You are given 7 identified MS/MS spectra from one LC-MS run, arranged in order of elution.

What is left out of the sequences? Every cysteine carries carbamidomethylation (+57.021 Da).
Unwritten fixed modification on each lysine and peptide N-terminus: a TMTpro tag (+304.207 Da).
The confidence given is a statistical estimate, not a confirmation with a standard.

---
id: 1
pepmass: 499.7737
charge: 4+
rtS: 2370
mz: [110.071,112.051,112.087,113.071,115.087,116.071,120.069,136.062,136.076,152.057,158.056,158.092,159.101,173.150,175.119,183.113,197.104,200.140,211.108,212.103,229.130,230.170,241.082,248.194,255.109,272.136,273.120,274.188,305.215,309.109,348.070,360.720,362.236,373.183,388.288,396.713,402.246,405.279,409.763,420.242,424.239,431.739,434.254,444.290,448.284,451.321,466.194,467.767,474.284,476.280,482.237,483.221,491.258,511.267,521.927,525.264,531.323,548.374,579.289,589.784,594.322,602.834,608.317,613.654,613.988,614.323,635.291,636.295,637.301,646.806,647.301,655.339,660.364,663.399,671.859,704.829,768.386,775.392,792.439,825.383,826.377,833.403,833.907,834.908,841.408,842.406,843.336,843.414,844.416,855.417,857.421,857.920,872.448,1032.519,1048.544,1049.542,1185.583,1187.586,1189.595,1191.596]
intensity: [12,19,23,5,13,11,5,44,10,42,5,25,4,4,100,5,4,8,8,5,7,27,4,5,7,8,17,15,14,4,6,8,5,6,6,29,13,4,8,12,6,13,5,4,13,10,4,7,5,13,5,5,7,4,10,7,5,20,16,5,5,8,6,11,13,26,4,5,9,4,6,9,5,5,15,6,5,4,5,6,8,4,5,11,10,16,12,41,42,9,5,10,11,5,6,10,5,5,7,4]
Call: RSEDQEEGGRPK
Confidence in the match: very likely, 90%
Labelled peaks: 112.087 (imm R-NH3), 305.215 (whole tag), 396.713 (b4^2), 409.763 (y5^2), 451.321 (y1), 474.284 (y6^2), 525.264 (b6^2), 531.323 (b2-NH3), 548.374 (y2), 589.784 (b7^2), 594.322 (y8-NH3^2), 602.834 (y8^2), 646.806 (b9^2), 660.364 (b3-NH3), 768.386 (y11^2), 775.392 (b4-NH3)

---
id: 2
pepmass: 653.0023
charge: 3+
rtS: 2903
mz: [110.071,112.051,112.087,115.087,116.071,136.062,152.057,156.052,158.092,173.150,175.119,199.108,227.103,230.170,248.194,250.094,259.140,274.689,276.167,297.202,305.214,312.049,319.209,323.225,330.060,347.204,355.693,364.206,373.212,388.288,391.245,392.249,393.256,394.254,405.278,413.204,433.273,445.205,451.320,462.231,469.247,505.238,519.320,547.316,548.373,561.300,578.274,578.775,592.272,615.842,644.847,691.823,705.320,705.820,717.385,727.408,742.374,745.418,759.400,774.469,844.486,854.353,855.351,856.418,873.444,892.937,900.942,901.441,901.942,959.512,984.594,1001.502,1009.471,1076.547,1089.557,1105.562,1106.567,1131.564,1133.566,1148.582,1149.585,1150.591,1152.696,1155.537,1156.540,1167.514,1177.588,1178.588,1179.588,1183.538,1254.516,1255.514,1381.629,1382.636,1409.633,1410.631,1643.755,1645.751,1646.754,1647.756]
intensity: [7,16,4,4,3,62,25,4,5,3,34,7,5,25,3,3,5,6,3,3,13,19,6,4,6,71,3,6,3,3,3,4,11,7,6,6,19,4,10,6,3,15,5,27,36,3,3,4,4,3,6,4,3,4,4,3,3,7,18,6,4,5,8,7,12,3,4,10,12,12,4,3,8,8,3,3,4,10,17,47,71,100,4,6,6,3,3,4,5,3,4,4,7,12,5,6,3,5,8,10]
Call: GRSECDSSPEPK
Confidence in the match: very likely, 90%
Labelled peaks: 112.087 (imm R-NH3), 274.689 (y2^2), 305.214 (whole tag), 451.320 (y1), 505.238 (b6^2), 548.373 (y2), 592.272 (b8^2), 705.320 (b10^2), 705.820 (b10^2 M+1), 717.385 (b4-NH3), 774.469 (y4), 1009.471 (b6), 1155.537 (a8), 1156.540 (a8 M+1), 1183.538 (b8), 1381.629 (a10), 1409.633 (b10), 1410.631 (b10 M+1)

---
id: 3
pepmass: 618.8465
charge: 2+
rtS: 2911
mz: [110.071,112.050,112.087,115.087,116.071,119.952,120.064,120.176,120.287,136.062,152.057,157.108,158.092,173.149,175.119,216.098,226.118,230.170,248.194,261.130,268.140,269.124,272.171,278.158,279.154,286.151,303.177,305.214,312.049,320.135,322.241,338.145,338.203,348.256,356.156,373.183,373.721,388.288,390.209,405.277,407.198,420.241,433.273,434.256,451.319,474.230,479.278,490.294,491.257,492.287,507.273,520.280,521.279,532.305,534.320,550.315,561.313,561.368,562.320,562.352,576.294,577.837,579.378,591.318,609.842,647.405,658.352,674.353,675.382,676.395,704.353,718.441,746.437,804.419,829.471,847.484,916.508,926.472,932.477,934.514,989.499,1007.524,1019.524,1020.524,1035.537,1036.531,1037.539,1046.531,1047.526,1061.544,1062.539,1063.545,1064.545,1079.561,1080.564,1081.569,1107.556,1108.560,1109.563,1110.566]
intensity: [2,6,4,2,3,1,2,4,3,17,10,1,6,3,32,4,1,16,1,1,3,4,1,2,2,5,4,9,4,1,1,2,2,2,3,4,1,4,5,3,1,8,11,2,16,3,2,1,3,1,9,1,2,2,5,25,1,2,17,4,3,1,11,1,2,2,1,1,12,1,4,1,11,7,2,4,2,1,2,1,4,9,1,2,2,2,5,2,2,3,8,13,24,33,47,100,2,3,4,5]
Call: QELATSQR
Confidence in the match: near certain, 99%
Labelled peaks: 112.087 (imm R-NH3), 157.108 (y1-H2O), 158.092 (y1-NH3), 175.119 (y1), 286.151 (y2-NH3), 303.177 (y2), 305.214 (whole tag), 373.183 (y3-NH3), 390.209 (y3), 405.277 (a1), 433.273 (b1), 474.230 (y4-NH3), 491.257 (y4), 534.320 (a2), 562.320 (b2), 609.842 (p-H2O^2), 647.405 (a3), 658.352 (y6-NH3), 675.382 (y6), 718.441 (a4), 746.437 (b4), 804.419 (y7), 829.471 (b5-H2O), 847.484 (b5), 916.508 (b6-H2O), 934.514 (b6)

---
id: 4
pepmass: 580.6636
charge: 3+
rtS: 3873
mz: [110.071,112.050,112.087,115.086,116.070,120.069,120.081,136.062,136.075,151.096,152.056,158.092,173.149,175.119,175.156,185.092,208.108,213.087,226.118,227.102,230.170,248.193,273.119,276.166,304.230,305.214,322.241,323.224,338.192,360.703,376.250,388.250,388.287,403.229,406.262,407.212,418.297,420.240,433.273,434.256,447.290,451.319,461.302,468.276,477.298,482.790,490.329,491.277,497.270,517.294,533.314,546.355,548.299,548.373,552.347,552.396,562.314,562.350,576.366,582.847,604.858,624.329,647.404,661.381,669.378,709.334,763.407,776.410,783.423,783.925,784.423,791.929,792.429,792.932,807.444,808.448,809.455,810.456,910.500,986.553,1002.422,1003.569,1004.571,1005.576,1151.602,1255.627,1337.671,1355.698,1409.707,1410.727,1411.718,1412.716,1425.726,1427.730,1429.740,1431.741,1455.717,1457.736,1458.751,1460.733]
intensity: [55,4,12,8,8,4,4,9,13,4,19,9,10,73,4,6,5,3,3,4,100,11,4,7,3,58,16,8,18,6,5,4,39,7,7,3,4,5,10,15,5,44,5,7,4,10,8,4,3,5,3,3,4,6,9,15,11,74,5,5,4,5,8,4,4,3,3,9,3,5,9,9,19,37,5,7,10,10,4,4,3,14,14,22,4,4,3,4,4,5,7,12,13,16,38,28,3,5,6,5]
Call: EQVDKELDR
Confidence in the match: very likely, 90%
Labelled peaks: 112.087 (imm R-NH3), 158.092 (y1-NH3), 175.119 (y1), 273.119 (y2-NH3), 305.214 (whole tag), 403.229 (y3), 406.262 (a1), 434.256 (b1), 482.790 (y5^2), 562.314 (b2), 604.858 (b5^2), 661.381 (b3), 669.378 (b6^2), 776.410 (b4)

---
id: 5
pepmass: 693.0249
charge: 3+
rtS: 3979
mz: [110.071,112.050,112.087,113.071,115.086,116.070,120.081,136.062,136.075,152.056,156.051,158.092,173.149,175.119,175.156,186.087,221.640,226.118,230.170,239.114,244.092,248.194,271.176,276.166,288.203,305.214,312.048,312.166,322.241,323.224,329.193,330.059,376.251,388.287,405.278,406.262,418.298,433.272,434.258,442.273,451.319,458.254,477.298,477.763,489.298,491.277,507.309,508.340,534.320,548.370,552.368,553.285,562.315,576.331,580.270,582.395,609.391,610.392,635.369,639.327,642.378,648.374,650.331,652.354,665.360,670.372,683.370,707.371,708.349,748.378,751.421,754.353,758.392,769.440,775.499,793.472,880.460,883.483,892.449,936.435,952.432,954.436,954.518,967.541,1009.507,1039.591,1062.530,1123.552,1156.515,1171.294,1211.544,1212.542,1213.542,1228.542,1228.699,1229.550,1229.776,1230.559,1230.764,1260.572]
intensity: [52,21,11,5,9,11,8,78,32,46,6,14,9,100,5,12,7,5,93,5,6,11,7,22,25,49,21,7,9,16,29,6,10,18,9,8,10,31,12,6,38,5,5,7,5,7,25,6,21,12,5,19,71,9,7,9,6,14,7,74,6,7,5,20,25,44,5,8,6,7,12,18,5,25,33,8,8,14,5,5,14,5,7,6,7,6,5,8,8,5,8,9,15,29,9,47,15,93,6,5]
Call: TTYVNANEEVVSHPGR
Confidence in the match: near certain, 99%
Labelled peaks: 110.071 (imm H), 112.087 (imm R-NH3), 136.075 (imm Y), 158.092 (y1-NH3), 175.119 (y1), 305.214 (whole tag), 312.166 (y3-NH3), 329.193 (y3), 406.262 (b1), 489.298 (b2-H2O), 507.309 (b2), 553.285 (y5), 642.378 (a3), 652.354 (y6), 670.372 (b3), 751.421 (y7), 769.440 (b4), 880.460 (y8), 883.483 (b5), 954.518 (b6), 1009.507 (y9), 1123.552 (y10)
Apparently also in the isolation window: EAAMGQGFDR (2+, m/z 693.34): 576.331 (b3), 707.371 (b4), 892.449 (b6), 952.432 (y9)

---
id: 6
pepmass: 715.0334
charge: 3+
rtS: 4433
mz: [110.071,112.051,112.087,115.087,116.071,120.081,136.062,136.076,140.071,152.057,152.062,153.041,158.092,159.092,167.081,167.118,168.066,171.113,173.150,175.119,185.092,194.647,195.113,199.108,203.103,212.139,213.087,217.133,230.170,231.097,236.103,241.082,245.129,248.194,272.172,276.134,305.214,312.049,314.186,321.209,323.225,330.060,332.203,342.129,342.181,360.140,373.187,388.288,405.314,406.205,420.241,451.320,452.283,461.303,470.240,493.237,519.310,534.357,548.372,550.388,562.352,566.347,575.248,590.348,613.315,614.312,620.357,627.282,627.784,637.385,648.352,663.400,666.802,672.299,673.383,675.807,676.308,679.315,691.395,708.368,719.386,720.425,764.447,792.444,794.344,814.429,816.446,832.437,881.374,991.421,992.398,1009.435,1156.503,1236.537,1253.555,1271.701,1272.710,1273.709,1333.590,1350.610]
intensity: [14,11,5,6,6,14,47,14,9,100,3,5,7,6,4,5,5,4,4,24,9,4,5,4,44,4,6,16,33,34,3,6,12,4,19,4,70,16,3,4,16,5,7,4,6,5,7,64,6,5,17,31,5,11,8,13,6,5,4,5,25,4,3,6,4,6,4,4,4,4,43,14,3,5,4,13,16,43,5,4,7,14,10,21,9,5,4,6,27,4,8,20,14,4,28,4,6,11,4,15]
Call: DVEPSCSGSSLGPDK
Confidence in the match: very likely, 90%
Labelled peaks: 305.214 (whole tag), 332.203 (y3^2), 420.241 (b1), 451.320 (y1), 519.310 (b2), 566.347 (y2), 620.357 (a3), 648.352 (b3), 663.400 (y3), 720.425 (y4), 814.429 (b5-H2O), 832.437 (b5)

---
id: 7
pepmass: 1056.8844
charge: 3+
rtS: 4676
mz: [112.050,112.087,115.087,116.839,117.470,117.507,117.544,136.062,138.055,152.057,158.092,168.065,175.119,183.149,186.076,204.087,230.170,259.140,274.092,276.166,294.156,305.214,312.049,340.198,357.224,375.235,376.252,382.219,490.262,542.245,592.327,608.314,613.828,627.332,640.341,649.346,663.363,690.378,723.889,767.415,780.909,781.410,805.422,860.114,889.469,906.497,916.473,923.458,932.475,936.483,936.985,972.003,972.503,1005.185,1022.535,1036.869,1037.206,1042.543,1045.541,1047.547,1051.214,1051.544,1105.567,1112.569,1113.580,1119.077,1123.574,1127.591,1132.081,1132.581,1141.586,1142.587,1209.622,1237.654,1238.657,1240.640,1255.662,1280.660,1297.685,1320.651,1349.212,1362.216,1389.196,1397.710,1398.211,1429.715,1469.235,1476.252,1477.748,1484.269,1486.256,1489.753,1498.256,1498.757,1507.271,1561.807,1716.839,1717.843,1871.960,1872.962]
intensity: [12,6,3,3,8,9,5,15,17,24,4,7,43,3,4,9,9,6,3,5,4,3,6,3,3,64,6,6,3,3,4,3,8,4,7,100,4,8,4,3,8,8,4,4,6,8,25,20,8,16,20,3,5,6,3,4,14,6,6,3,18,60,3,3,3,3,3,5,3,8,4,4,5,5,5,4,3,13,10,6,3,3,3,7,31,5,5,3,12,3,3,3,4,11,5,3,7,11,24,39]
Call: ASEASRPIMAQNPVDAPGRPEVTDVTR
Confidence in the match: near certain, 99%
Labelled peaks: 112.087 (imm R-NH3), 158.092 (y1-NH3), 175.119 (y1), 259.140 (y2-NH3), 276.166 (y2), 305.214 (whole tag), 357.224 (y3-H2O), 375.235 (y3), 376.252 (b1), 382.219 (int. APGR), 490.262 (y4), 542.245 (int. PEVTD), 592.327 (b3), 613.828 (y11^2), 640.341 (y12-H2O^2), 649.346 (y12^2), 663.363 (b4), 690.378 (y6), 723.889 (b11^2), 780.909 (b12^2), 781.410 (b12^2 M+1), 889.469 (b6-NH3), 906.497 (b6), 916.473 (y8), 936.483 (b15^2), 936.985 (b15^2 M+1), 972.003 (b16^2), 972.503 (b16^2 M+1), 1051.214 (p-NH3^3), 1051.544 (p-NH3^3 M+1), 1112.569 (y10-NH3), 1113.580 (y10-NH3 M+1), 1123.574 (y21-NH3^2), 1132.081 (y21^2), 1132.581 (y21^2 M+1), 1209.622 (y11-NH3), 1280.660 (y12-NH3), 1297.685 (y12), 1389.196 (b24-NH3^2), 1397.710 (b24^2), 1871.960 (b15), 1872.962 (b15 M+1)

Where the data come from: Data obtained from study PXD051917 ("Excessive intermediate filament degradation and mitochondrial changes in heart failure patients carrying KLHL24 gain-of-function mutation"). Species: Homo sapiens. Cardiomyocytes were lysed in SDS, reduced, alkylated, digested with trypsin, labelled with TMTpro, pooled and split into 20 high-pH fractions. FFPE heart tissue was digested label-free. Both were run on nanoLC C18 with Orbitrap Exploris 480 DDA. The sample was digested using trypsin. Measured on Orbitrap Exploris 480 (HCD).